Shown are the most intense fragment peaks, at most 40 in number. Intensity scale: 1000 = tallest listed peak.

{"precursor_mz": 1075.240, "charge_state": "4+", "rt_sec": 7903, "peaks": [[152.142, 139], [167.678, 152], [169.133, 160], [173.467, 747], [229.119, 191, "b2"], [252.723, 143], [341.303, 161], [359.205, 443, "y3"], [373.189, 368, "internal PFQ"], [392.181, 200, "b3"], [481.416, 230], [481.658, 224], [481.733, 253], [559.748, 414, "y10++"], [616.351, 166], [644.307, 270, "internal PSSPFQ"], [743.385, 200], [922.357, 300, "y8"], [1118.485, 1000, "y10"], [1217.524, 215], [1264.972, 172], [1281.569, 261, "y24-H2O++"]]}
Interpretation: VEYTPYEEGLHSVDVTYDGSPVPSSPFQVPVTEGC(+58.01)DPSR
Match probability: 0.60
Lower-ranked matches: something else, probability 0.40

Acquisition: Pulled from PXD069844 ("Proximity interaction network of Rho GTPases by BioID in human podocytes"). The analysed material came from Homo sapiens. The sample: material: immortalized podocytes, streptavidin pulldown; treatment: BioID bait Rac1; genotype: wild type. The proteins underwent trypsin digestion. The measurements were made on Orbitrap Fusion.